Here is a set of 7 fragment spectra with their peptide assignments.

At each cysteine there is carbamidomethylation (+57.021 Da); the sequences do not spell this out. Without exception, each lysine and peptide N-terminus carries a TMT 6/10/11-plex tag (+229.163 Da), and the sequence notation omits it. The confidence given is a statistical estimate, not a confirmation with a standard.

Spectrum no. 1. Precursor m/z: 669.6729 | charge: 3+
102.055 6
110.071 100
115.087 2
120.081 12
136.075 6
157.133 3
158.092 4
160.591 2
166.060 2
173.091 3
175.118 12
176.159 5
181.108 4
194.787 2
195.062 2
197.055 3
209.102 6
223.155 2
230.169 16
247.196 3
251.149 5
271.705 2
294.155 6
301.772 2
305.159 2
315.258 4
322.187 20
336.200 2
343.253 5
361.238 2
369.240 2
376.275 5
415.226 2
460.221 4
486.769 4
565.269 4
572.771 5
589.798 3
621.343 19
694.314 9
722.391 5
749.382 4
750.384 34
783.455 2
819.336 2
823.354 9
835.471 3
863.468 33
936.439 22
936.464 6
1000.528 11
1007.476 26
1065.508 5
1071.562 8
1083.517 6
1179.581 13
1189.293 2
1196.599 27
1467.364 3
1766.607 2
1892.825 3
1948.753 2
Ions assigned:
175.118	y1
322.187	y2
565.269	y4
694.314	y5
823.354	y6
936.439	y7
1007.476	y8
572.771	y9²⁺
343.253	b1
621.343	b3
750.384	b4
863.468	b5
1000.528	b6
1071.562	b7
158.092	y1-NH3
305.159	y2-NH3
315.258	a1
722.391	a4
835.471	a5
181.108	HA-CO internal
209.102	HA internal
223.155	LH-CO internal
251.149	LH internal
102.055	E immonium
110.071	H immonium
120.081	F immonium
136.075	Y immonium
230.169	whole tag
Candidates, best first:
- IYDELHAIEENEFR - very high, 99%
Mods: only the fixed ones | Elemental formula: C87[13C]4H136N21[15N]O29 | Bond coverage: 11 of 13 | Protein match: Nardilysin (NEMVEDRAFT_v1g194611, A7SXQ6) | Stretches of unproven order: Y2-D3, N11-E12

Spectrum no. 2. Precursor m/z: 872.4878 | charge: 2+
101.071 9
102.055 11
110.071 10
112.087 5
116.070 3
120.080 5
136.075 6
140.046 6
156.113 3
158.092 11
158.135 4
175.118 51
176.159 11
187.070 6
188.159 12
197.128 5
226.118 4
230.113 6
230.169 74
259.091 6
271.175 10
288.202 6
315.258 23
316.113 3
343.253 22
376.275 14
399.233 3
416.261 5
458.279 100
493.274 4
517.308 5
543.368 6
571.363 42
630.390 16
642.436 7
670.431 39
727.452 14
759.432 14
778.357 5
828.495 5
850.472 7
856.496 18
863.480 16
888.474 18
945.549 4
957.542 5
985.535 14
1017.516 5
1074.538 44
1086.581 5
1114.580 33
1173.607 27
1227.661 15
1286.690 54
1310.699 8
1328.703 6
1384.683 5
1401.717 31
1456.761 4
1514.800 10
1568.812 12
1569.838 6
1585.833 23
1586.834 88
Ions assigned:
175.118	y1
288.202	y2
416.261	y3
517.308	y4
630.390	y5
759.432	y6
888.474	y7
1017.516	y8
1074.538	y9
1173.607	y10
1286.690	y11
1401.717	y12
343.253	b1
458.279	b2
571.363	b3
670.431	b4
727.452	b5
856.496	b6
985.535	b7
1114.580	b8
1227.661	b9
1328.703	b10
1456.761	b11
1569.838	b12
158.092	y1-NH3
271.175	y2-NH3
399.233	y3-NH3
1384.683	y12-NH3
1310.699	b10-H2O
315.258	a1
543.368	a3
642.436	a4
828.495	a6
957.542	a7
1086.581	a8
863.480	prec-H2O²⁺
187.070	GE internal
230.113	TQ internal
259.091	EE internal
316.113	GEE internal
101.071	Q immonium
102.055	E immonium
112.087	R-NH3 immonium
230.169	whole tag
Candidates, best first:
- LDLVGEEELTQLR - very high, 99%
Mods: only the fixed ones | Elemental formula: C73[13C]4H131N18[15N]O26 | Bond coverage: 12 of 12 | Protein match: CobW/HypB/UreG nucleotide-binding domain-containing protein (NEMVEDRAFT_v1g93074, A7RTW8) | Stretches of unproven order: none

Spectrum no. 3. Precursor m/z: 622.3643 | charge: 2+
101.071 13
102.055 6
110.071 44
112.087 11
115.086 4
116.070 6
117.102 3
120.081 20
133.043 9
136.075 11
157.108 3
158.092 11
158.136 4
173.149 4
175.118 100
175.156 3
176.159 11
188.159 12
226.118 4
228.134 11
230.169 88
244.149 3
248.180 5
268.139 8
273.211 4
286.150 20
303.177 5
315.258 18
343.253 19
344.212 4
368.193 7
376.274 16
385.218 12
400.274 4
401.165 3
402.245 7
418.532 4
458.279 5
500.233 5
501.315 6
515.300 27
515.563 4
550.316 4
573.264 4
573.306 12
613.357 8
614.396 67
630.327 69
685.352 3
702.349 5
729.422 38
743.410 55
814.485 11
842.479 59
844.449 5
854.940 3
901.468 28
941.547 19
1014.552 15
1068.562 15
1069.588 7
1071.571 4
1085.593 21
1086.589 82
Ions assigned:
175.118	y1
303.177	y2
402.245	y3
501.315	y4
614.396	y5
729.422	y6
844.449	y7
901.468	y8
343.253	b1
400.274	b2
515.300	b3
630.327	b4
743.410	b5
842.479	b6
941.547	b7
157.108	y1-H2O
158.092	y1-NH3
286.150	y2-NH3
385.218	y3-NH3
315.258	a1
814.485	a6
613.357	prec-H2O²⁺
228.134	VQ internal
401.165	GDDL internal
101.071	Q immonium
112.087	R-NH3 immonium
230.169	whole tag
Candidates, best first:
- LGDDLVVQR - very high, 99%
Mods: only the fixed ones | Elemental formula: C51[13C]4H95N14[15N]O17 | Bond coverage: 8 of 8 | Protein match: Large ribosomal subunit protein mL49 (NEMVEDRAFT_v1g130200, A7SSQ9) | Stretches of unproven order: none

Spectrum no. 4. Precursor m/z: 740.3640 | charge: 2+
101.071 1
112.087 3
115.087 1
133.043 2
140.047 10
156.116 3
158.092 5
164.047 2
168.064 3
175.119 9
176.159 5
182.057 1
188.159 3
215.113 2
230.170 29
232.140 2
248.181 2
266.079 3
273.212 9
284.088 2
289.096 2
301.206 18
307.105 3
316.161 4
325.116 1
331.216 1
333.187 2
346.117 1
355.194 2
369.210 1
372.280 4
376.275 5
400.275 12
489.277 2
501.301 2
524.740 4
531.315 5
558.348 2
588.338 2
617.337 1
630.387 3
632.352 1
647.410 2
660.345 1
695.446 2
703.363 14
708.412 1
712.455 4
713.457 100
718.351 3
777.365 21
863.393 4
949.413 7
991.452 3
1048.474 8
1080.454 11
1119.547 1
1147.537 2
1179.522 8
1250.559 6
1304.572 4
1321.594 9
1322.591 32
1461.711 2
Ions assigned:
175.119	y1
232.140	y2
333.187	y3
489.277	y5
617.337	y6
777.365	y7
949.413	y9
1080.454	y10
1179.522	y11
301.206	b1
400.275	b2
531.315	b3
588.338	b4
703.363	b5
863.393	b6
991.452	b7
1048.474	b8
1147.537	b9
158.092	y1-NH3
215.113	y2-NH3
316.161	y3-NH3
273.212	a1
372.280	a2
1119.547	a9
346.117	CQG internal
101.071	Q immonium
112.087	R-NH3 immonium
133.043	C(cam) immonium
230.170	whole tag
Candidates, best first:
- AVMGDCQGVTGR - very high, 99%
Mods: only the fixed ones | Elemental formula: C56[13C]4H103N18[15N]O20S2 | Bond coverage: 11 of 11 | Protein match: Peptidase M14 domain-containing protein (NEMVEDRAFT_v1g836, A7SWF6) | Stretches of unproven order: none

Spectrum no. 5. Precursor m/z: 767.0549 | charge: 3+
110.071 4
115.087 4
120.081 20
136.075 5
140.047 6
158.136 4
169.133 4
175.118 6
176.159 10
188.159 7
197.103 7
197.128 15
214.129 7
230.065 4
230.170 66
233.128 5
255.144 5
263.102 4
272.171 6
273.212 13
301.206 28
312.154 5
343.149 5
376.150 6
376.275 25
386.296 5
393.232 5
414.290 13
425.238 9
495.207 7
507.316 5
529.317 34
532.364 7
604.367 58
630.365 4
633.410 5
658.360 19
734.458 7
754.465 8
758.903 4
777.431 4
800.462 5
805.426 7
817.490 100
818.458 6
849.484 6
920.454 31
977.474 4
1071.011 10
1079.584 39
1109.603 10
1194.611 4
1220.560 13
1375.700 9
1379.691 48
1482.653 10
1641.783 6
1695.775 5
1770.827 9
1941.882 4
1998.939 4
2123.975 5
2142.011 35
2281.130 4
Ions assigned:
376.275	y1
507.316	y2
604.367	y3
817.490	y5
1079.584	y7
1194.611	y8
1379.691	y10
1641.783	y12
1770.827	y13
1998.939	y15
301.206	b1
414.290	b2
529.317	b3
658.360	b4
805.426	b5
920.454	b6
977.474	b7
1220.560	b9
1482.653	b11
1695.775	b13
800.462	y5-NH3
273.212	a1
386.296	a2
630.365	a4
777.431	a5
214.129	GR internal
263.102	FD internal
120.081	F immonium
230.170	whole tag
Candidates, best first:
- AIDEFDGQDFDGRPMK - very high, 99%
Mods: only the fixed ones | Elemental formula: C95[13C]8H157N23[15N]2O32S | Bond coverage: 13 of 15 | Stretches of unproven order: F10-D11, G12-R13

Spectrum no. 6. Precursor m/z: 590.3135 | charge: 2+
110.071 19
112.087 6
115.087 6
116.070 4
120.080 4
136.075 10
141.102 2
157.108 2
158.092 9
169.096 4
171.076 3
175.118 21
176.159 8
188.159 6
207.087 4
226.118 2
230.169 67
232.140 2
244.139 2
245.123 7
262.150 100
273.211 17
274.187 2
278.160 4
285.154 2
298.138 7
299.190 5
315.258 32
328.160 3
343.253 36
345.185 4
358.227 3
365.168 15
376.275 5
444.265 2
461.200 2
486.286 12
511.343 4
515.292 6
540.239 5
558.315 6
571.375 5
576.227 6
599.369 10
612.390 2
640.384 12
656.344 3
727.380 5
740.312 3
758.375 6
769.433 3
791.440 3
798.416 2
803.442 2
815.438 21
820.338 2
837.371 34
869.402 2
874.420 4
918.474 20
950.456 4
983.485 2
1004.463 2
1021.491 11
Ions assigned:
175.118	y1
262.150	y2
540.239	y4
740.312	y6
837.371	y7
343.253	b1
511.343	b3
640.384	b4
803.442	b5
918.474	b6
157.108	y1-H2O
158.092	y1-NH3
244.139	y2-H2O
245.123	y2-NH3
820.338	y7-NH3
315.258	a1
612.390	a4
141.102	PA-CO internal
169.096	PA internal
298.138	PAE internal
461.200	PAEY internal
576.227	PAEYD internal
112.087	R-NH3 immonium
136.075	Y immonium
230.169	whole tag
Candidates, best first:
- LPAEYDSR - very high, 99%
Mods: only the fixed ones | Elemental formula: C49[13C]4H83N12[15N]O17 | Bond coverage: 7 of 7 | Protein match: AAA+ ATPase domain-containing protein (NEMVEDRAFT_v1g244951, A7SFP4) | Stretches of unproven order: none

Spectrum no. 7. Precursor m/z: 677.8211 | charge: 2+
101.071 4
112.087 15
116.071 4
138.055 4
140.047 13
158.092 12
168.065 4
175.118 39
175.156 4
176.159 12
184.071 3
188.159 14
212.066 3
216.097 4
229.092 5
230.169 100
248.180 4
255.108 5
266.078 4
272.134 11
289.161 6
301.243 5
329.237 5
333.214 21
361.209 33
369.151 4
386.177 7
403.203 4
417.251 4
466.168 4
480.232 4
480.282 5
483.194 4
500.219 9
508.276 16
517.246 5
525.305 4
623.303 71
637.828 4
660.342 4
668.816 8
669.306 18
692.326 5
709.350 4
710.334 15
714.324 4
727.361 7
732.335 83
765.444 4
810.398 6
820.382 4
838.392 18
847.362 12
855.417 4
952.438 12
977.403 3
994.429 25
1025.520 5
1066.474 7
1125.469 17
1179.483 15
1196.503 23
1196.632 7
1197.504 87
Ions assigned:
175.118	y1
289.161	y2
403.203	y3
517.246	y4
732.335	y6
847.362	y7
994.429	y8
361.209	b1
508.276	b2
623.303	b3
710.334	b4
838.392	b5
952.438	b6
1066.474	b7
158.092	y1-NH3
272.134	y2-NH3
386.177	y3-NH3
500.219	y4-NH3
714.324	y6-H2O
977.403	y8-NH3
692.326	b4-H2O
820.382	b5-H2O
333.214	a1
480.282	a2
810.398	a5
668.816	prec-H2O²⁺
669.306	prec-NH3²⁺
216.097	SQ internal
229.092	NN internal
101.071	Q immonium
112.087	R-NH3 immonium
230.169	whole tag
Candidates, best first:
- MFDSQNNNR - very high, 99%
Mods: only the fixed ones | Elemental formula: C52[13C]4H88N17[15N]O19S | Bond coverage: 8 of 8 | Protein match: Protein DD3-3 (NEMVEDRAFT_v1g190366, A7SJ97) | Stretches of unproven order: none

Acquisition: The sample analysed here came from Nematostella vectensis. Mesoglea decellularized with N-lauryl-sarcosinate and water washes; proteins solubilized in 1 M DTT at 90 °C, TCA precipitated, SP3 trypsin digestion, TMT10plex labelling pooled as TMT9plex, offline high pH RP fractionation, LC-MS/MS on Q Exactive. Enzyme used for proteolysis: trypsin. Run on Q Exactive.